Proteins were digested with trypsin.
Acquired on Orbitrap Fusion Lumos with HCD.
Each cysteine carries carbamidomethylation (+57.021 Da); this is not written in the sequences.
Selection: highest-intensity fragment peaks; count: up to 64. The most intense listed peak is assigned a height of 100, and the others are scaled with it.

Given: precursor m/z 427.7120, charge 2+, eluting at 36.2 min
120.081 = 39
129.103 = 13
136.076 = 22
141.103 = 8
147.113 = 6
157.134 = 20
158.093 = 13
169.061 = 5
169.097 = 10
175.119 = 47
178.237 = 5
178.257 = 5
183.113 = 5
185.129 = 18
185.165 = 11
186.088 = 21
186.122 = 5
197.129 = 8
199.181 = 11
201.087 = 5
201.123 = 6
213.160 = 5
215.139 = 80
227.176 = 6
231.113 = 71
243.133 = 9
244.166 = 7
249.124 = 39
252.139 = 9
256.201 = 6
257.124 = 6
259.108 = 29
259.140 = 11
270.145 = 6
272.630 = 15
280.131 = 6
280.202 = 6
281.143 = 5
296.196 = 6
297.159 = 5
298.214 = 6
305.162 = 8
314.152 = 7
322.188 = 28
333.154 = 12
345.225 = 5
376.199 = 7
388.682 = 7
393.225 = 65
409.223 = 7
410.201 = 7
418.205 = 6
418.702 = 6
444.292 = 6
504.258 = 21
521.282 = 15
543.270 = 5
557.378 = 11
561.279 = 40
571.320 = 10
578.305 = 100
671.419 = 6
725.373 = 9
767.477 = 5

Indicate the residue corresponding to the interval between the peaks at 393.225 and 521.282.
Delta = 128.057; match: glutamine (Q) (residue mass 128.059).

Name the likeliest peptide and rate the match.
EFGQAFR, high

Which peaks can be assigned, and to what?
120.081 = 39 [Imm-F]
129.103 = 13 [unassigned]
136.076 = 22 [unassigned]
141.103 = 8 [unassigned]
147.113 = 6 [unassigned]
157.134 = 20 [unassigned]
158.093 = 13 [y1-NH3]
169.061 = 5 [unassigned]
169.097 = 10 [unassigned]
175.119 = 47 [y1]
178.237 = 5 [unassigned]
178.257 = 5 [unassigned]
183.113 = 5 [unassigned]
185.129 = 18 [unassigned]
185.165 = 11 [unassigned]
186.088 = 21 [int GQ]
186.122 = 5 [unassigned]
197.129 = 8 [unassigned]
199.181 = 11 [unassigned]
201.087 = 5 [unassigned]
201.123 = 6 [unassigned]
213.160 = 5 [unassigned]
215.139 = 80 [unassigned]
227.176 = 6 [unassigned]
231.113 = 71 [unassigned]
243.133 = 9 [unassigned]
244.166 = 7 [unassigned]
249.124 = 39 [a2]
252.139 = 9 [unassigned]
256.201 = 6 [unassigned]
257.124 = 6 [int GQA]
259.108 = 29 [b2-H2O]
259.140 = 11 [unassigned]
270.145 = 6 [unassigned]
272.630 = 15 [unassigned]
280.131 = 6 [unassigned]
280.202 = 6 [unassigned]
281.143 = 5 [y5-NH3++]
296.196 = 6 [unassigned]
297.159 = 5 [unassigned]
298.214 = 6 [unassigned]
305.162 = 8 [y2-NH3]
314.152 = 7 [unassigned]
322.188 = 28 [y2]
333.154 = 12 [int FGQ]
345.225 = 5 [unassigned]
376.199 = 7 [y3-NH3]
388.682 = 7 [unassigned]
393.225 = 65 [y3]
409.223 = 7 [unassigned]
410.201 = 7 [unassigned]
418.205 = 6 [unassigned]
418.702 = 6 [prec-H2O++]
444.292 = 6 [unassigned]
504.258 = 21 [y4-NH3]
521.282 = 15 [y4]
543.270 = 5 [unassigned]
557.378 = 11 [unassigned]
561.279 = 40 [y5-NH3]
571.320 = 10 [unassigned]
578.305 = 100 [y5]
671.419 = 6 [unassigned]
725.373 = 9 [y6]
767.477 = 5 [unassigned]

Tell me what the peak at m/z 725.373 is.
That peak, m/z 725.373, is y6: the last 6 residues (FGQAFR), charge 1+.

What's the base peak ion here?
The annotation at m/z 578.305 is y5, which stands for the last 5 residues (GQAFR), charge 1+.

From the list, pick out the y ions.
y1, y2, y3, y4, y5 and y6.

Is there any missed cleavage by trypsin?
None.